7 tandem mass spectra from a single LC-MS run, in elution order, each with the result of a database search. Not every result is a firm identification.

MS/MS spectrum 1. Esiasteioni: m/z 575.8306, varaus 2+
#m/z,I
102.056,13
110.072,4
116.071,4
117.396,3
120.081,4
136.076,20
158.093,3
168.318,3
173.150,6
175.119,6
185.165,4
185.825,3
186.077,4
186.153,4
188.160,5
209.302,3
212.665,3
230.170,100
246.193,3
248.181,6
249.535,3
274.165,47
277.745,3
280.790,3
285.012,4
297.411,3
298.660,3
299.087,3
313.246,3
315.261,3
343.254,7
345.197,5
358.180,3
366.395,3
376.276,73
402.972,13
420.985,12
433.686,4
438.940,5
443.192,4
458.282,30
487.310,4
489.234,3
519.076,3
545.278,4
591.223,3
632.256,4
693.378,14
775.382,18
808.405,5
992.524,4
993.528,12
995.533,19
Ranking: no reliable match
Observed mass: 1149.647 Da

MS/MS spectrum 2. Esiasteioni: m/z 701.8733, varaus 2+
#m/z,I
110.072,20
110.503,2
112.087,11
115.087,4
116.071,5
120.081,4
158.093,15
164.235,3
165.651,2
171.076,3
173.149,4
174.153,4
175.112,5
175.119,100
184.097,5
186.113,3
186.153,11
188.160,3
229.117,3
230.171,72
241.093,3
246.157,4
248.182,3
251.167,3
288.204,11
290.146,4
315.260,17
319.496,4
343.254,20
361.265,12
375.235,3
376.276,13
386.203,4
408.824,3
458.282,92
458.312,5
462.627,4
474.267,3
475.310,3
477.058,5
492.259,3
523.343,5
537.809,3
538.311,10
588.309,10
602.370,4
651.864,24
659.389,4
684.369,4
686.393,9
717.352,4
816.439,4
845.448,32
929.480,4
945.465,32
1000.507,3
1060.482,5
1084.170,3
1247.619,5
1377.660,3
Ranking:
- (tmt)-VEVEEDGQLR (confidence 95%)
Observed mass: 1401.732 Da
Peak labels:
y1 +R: 175.119
y2 +L: 288.204
y5 +DGQ: 588.309
y6 +E: 717.352
y8 +VE: 945.465
b2 +(tmt)-VE: 458.282
b4 +VE: 686.393
y1-NH3: 158.093
EV internal: 229.117
immonium R-NH3: 112.087
whole tag: 230.171

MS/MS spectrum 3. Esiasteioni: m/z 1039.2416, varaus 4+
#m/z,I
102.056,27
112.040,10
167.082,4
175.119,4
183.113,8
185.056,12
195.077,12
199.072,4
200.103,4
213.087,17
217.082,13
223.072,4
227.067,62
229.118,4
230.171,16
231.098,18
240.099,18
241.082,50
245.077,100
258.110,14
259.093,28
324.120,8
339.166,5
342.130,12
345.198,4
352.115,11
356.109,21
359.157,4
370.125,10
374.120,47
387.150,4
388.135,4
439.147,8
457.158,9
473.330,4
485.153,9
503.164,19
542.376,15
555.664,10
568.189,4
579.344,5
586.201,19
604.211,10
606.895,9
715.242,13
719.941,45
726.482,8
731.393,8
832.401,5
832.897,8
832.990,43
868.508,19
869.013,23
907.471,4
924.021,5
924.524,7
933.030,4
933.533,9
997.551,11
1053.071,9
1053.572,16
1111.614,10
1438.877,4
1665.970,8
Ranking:
- (ac)-SDEETEQVEEEAQEEEVQEEAPEPEEK(tmt)PRPK(tmt) (confidence 90%)
Observed mass: 4152.937 Da
Peak labels:
y2 +PK(tmt): 473.330
y4 +PR: 726.482
y5²⁺ +K(tmt): 542.376
y6²⁺ +E: 606.895
y8 +PE: 1438.877
y8²⁺: 719.941
y10²⁺ +PE: 832.990
y10³⁺: 555.664
y11²⁺ +A: 868.508
y11³⁺: 579.344
y12²⁺ +E: 933.030
y13²⁺ +E: 997.551
b2 +(ac)-SD: 245.077
b3 +E: 374.120
b4 +E: 503.164
b5 +T: 604.211
y12-H2O²⁺: 924.021
y12-NH3²⁺: 924.524
y14-NH3²⁺: 1053.071
b2-H2O: 227.067
b3-H2O: 356.109
b4-H2O: 485.153
b5-H2O: 586.201
b6-H2O: 715.242
a1: 102.056
a2: 217.082
AQ internal: 200.103
ET-H2O internal: 213.087
VE internal: 229.118
ET internal: 231.098
EQ-H2O internal: 240.099
EE-H2O internal: 241.082
EQ internal: 258.110
EE internal: 259.093
TEQ internal: 359.157
EEE-H2O internal: 370.125
QEE internal: 387.150
EEE internal: 388.135
whole tag: 230.171
y11²⁺+i: 869.013
y12²⁺+i: 933.533
y14-NH3²⁺+i: 1053.572

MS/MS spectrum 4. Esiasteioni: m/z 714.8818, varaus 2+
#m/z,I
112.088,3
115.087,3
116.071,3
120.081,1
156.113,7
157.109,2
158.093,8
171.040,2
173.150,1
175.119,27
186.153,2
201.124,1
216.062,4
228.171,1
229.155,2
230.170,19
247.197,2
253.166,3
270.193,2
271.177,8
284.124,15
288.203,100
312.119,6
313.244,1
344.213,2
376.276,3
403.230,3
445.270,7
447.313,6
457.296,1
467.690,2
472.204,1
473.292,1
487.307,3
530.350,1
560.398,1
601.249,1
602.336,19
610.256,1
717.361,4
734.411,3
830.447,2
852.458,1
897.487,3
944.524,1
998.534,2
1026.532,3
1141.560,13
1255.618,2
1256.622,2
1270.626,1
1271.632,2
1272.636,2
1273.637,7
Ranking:
- (tmt)-GM(ox)VYM(ox)VQALR (confidence 50%)
- none of these (confidence 50%)
Observed mass: 1427.749 Da
Peak labels:
y1 +R: 175.119
y2 +L: 288.203
y4 +QA: 487.307
b8: 1141.560
y1-H2O: 157.109
y1-NH3: 158.093
y2-H2O: 270.193
y2-NH3: 271.177
immonium R-NH3: 112.088
whole tag: 230.170

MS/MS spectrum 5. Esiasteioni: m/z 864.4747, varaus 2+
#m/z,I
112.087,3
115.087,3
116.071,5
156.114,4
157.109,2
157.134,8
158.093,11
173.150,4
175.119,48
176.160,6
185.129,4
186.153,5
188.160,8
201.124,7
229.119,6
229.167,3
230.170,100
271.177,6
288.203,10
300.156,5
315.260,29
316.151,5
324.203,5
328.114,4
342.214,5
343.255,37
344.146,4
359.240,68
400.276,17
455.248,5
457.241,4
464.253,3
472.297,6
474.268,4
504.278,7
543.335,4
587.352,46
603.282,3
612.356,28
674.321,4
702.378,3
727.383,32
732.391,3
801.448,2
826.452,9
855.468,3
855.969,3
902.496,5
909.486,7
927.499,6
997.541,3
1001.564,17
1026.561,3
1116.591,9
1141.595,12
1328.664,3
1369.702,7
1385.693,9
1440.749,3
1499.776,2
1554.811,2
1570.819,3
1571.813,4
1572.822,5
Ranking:
- (tmt)-LGPDDVTVDIDAIR (confidence 99%)
Observed mass: 1726.935 Da
Peak labels:
y1 +R: 175.119
y2 +I: 288.203
y3 +A: 359.240
y4 +D: 474.268
y5 +I: 587.352
y6 +D: 702.378
y7 +V: 801.448
y8 +T: 902.496
y9 +V: 1001.564
y10 +D: 1116.591
y12 +PD: 1328.664
y13 +G: 1385.693
b1 +(tmt)-L: 343.255
b2 +G: 400.276
b4 +PD: 612.356
b5 +D: 727.383
b6 +V: 826.452
b7 +T: 927.499
b8 +V: 1026.561
b9 +D: 1141.595
b11 +ID: 1369.702
b12 +A: 1440.749
y1-H2O: 157.109
y1-NH3: 158.093
y2-NH3: 271.177
y3-NH3: 342.214
y4-NH3: 457.241
b7-H2O: 909.486
a1: 315.260
p-H2O²⁺: 855.468
AI-CO internal: 157.134
AI internal: 185.129
VT internal: 201.124
DI internal: 229.119
IDA internal: 300.156
DVT internal: 316.151
PDD internal: 328.114
DID internal: 344.146
immonium R-NH3: 112.087
whole tag: 230.170
p-H2O²⁺+i: 855.969

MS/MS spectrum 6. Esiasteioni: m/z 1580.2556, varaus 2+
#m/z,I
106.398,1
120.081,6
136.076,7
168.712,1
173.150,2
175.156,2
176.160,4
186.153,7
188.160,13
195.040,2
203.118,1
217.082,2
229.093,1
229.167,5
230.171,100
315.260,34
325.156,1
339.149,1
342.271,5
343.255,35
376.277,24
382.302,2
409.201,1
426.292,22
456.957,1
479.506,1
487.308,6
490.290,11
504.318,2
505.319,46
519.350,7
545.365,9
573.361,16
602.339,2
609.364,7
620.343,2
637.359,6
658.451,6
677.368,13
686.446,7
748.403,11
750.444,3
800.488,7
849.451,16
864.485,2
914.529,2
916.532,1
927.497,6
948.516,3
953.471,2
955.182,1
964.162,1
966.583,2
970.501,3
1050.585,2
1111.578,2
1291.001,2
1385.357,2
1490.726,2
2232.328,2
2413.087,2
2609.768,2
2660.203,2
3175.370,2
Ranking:
- (tmt)-IM(ox)FINNC(cam)SLTDDSEYYVTAGDEK(tmt) (confidence 99%)
Observed mass: 3158.497 Da
Peak labels:
y1 +K(tmt): 376.277
y2 +E: 505.319
y3 +D: 620.343
y4 +G: 677.368
y5 +A: 748.403
y6 +T: 849.451
y7 +V: 948.516
y8 +Y: 1111.578
y11 +SEY: 1490.726
b1 +(tmt)-I: 343.255
b2 +M(ox): 490.290
b3 +F: 637.359
b4 +I: 750.444
b5 +N: 864.485
y2-H2O: 487.308
y3-H2O: 602.339
b2-CH4SO: 426.292
b3-CH4SO: 573.361
b4-CH4SO: 686.446
b5-CH4SO: 800.488
b6-CH4SO: 914.529
a1: 315.260
a3: 609.364
TD internal: 217.082
NN internal: 229.093
immonium F: 120.081
immonium Y: 136.076
whole tag: 230.171

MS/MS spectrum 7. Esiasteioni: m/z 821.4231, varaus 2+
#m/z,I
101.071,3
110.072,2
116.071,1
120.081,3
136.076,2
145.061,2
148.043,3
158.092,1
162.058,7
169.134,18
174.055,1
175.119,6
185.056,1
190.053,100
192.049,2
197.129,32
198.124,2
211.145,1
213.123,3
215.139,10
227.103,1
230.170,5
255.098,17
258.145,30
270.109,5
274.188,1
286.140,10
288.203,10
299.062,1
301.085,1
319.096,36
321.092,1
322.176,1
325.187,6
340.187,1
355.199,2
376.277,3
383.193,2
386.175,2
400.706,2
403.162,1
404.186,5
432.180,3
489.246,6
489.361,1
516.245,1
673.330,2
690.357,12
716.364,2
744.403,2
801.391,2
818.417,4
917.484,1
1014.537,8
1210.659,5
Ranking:
- (ac)-M(ox)ELSADYLREK(tmt) (confidence 90%)
Observed mass: 1640.832 Da
Peak labels:
y1 +K(tmt): 376.277
y8: 1210.659
b1 +(ac)-M(ox): 190.053
b2 +E: 319.096
b3 +L: 432.180
b2-CH4SO: 255.098
b2-H2O: 301.085
a1: 162.058
a3: 404.186
immonium Y: 136.076
whole tag: 230.170

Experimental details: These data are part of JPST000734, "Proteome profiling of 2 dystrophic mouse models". The biological material was derived from Mus musculus. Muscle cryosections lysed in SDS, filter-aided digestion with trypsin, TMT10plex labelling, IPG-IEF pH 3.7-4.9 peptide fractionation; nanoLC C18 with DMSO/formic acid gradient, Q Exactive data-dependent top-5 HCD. Experimental condition: strain: C57BL/6 background; material: tibialis anterior muscle; health: mixed: healthy and Duchenne muscular dystrophy models; time: 80 weeks of age; multiplexed genotypes: wild type, mdx, mdx52 (3 mice each); fraction: IEF fraction 01. enzyme=trypsin. The fragmentation method was HCD, and the measurements were made on Q Exactive.